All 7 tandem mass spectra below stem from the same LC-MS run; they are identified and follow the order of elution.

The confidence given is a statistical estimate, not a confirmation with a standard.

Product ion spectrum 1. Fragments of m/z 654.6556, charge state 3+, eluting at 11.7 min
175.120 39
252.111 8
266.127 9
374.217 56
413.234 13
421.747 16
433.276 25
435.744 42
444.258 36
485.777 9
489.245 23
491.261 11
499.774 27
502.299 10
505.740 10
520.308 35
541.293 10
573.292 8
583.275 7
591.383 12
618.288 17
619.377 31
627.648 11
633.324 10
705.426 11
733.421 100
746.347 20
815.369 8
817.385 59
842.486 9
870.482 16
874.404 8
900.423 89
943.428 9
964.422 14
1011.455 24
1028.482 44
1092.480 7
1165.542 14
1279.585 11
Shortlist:
#1 [TMTpro]-QSVNHQM[Oxidation]AQEDAQR, 99%
Chemical formula: C72[13C]7H129N25[15N]2O29S; Precursor mass error: +5.3 ppm
Assigned peaks:
175.120 y1+
252.111 internal NH
266.127 internal HQ
374.217 y3+
433.276 b1+
435.744 b5++
489.245 y4+
491.261 b6-NH3++
499.774 b6++
502.299 b2-H2O+
520.308 b2+
573.292 b7++
591.383 a3+
618.288 y5+
619.377 b3+
633.324 parent-CH4SO+++
705.426 a4+
733.421 b4+
746.347 y6+
817.385 y7+
842.486 a5+
870.482 b5+
900.423 y8-CH4SO+
964.422 y8+
1028.482 y9-CH4SO+
1092.480 y9+
1165.542 y10-CH4SO+
1279.585 y11-CH4SO+

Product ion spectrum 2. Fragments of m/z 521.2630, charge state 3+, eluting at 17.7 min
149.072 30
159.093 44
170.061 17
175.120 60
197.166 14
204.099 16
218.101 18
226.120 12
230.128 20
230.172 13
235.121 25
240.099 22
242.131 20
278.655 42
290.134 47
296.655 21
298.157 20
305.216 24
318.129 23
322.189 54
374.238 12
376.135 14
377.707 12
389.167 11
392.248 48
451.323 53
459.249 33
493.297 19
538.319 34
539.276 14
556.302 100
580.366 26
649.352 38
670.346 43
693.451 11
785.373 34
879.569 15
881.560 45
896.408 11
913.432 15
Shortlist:
#1 [TMTpro]-SEQQDNPHFR, 99%
Chemical formula: C60[13C]7H101N19[15N]2O22; Precursor mass error: +4.2 ppm
Assigned peaks:
175.120 y1+
230.128 y3++
235.121 internal PH
278.655 y4++
305.216 whole tag
322.189 y2+
392.248 b1+
459.249 y3+
493.297 a2+
539.276 y4-NH3+
556.302 y4+
649.352 b3+
670.346 y5+
785.373 y6+
896.408 y7-NH3+
913.432 y7+

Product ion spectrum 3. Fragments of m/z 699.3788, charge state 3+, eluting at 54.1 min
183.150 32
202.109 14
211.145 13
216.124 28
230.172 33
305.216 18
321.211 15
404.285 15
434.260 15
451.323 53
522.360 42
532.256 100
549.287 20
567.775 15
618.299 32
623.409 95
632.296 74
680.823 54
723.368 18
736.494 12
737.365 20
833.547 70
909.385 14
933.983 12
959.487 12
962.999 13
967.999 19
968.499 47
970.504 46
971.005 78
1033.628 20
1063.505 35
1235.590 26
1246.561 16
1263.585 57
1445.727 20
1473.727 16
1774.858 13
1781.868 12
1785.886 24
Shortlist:
#1 [TMTpro]-EDRNEDAEPITAK[TMTpro], 99%
Chemical formula: C76[13C]14H148N20[15N]4O32; Precursor mass error: +4.9 ppm
Assigned peaks:
183.150 internal PI-CO
211.145 internal PI
305.216 whole tag
434.260 b1+
451.323 y1+
522.360 y2+
532.256 b6++
549.287 b2+
567.775 b7++
623.409 y3+
632.296 b8++
680.823 b9++
736.494 y4+
737.365 b10++
833.547 y5+
1033.628 y7+
1063.505 b6+
1235.590 a8+
1246.561 b8-NH3+
1263.585 b8+
1445.727 a10+
1473.727 b10+

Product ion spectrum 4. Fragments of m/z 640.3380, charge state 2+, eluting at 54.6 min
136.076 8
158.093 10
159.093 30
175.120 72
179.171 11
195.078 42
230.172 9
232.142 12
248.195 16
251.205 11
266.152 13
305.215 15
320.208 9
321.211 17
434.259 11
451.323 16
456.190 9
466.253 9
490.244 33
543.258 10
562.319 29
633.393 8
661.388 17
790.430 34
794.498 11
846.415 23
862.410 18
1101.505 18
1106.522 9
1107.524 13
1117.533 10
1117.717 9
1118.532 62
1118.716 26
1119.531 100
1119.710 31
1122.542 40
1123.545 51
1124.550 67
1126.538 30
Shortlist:
#1 [TMTpro]-EQVEWER, 95%
Chemical formula: C50[13C]7H87N13[15N]2O18; Precursor mass error: +6.7 ppm
Assigned peaks:
158.093 y1-NH3+
159.093 Imm-W
175.120 y1+
305.215 whole tag
434.259 b1+
490.244 y3+
543.258 internal QVEW
562.319 b2+
633.393 a3+
661.388 b3+
790.430 b4+
846.415 y6+

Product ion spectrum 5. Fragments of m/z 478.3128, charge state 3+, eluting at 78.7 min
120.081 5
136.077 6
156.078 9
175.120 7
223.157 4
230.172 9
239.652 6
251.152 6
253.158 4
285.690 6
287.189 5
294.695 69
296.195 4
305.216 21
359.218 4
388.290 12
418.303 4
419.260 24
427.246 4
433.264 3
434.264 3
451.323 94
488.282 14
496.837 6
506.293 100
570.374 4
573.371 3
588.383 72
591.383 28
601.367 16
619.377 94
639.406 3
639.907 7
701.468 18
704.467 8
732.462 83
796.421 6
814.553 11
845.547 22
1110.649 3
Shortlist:
#1 [TMTpro]-NSILLHK[TMTpro], 98%
Chemical formula: C53[13C]14H115N13[15N]4O16; Precursor mass error: +7.5 ppm
Assigned peaks:
223.157 internal LH-CO
251.152 internal LH
294.695 y2++
305.216 whole tag
419.260 b1+
451.323 y1+
488.282 b2-H2O+
506.293 b2+
570.374 y2-H2O+
588.383 y2+
591.383 a3+
601.367 b3-H2O+
619.377 b3+
701.468 y3+
704.467 a4+
732.462 b4+
814.553 y4+
845.547 b5+

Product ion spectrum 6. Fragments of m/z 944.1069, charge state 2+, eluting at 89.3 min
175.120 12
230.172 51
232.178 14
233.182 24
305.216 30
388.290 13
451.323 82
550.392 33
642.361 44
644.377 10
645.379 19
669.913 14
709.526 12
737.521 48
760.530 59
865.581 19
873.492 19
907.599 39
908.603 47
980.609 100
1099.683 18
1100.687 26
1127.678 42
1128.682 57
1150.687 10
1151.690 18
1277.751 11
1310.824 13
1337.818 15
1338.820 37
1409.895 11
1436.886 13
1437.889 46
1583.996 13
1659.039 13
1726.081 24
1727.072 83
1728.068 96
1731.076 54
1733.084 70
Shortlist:
#1 [TMTpro]-K[TMTpro]QDFPLVK[TMTpro], 99%
Chemical formula: C70[13C]21H150N14[15N]6O21; Precursor mass error: +9.6 ppm
Assigned peaks:
305.216 whole tag
451.323 y1+
550.392 y2+
709.526 a1+
737.521 b1+
760.530 y4+
865.581 b2+
907.599 y5+
980.609 b3+
1099.683 a4+
1127.678 b4+
1128.682 b4+ isotope
1150.687 y7+
1337.818 b6+
1436.886 b7+

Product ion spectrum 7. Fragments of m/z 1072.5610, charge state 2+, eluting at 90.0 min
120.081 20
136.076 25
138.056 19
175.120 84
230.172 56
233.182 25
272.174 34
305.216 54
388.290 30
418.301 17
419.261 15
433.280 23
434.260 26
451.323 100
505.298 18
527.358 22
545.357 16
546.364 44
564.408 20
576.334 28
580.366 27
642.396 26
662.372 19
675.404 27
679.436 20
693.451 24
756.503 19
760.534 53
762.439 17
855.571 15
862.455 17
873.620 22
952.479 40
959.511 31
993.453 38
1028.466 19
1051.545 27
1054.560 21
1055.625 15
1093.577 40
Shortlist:
#1 [TMTpro]-NQEEFVPDSDDIK[TMTpro], 99%
Chemical formula: C81[13C]14H148N18[15N]4O33; Precursor mass error: +6.7 ppm
Assigned peaks:
120.081 Imm-F
305.216 whole tag
419.261 b1+
451.323 y1+
564.408 y2+
679.436 y3+
952.479 b5+
1051.545 b6+
1093.577 y7+

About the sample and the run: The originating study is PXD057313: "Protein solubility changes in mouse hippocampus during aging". Sample source (organism): Mus musculus. The study examines how protein solubility changes in the mouse hippocampus during aging, profiling soluble and insoluble protein fractions. Samples from different ages and fractions were labelled with 18-plex TMT, pooled, and fractionated by basic pH reverse phase chromatography, so each run holds all conditions. Recorded for this sample: run type: fraction series; material: hippocampus; fraction: 20. Digestion was done with trypsin. Mass spectrometer: Orbitrap Exploris 480. Fragmentation method: HCD.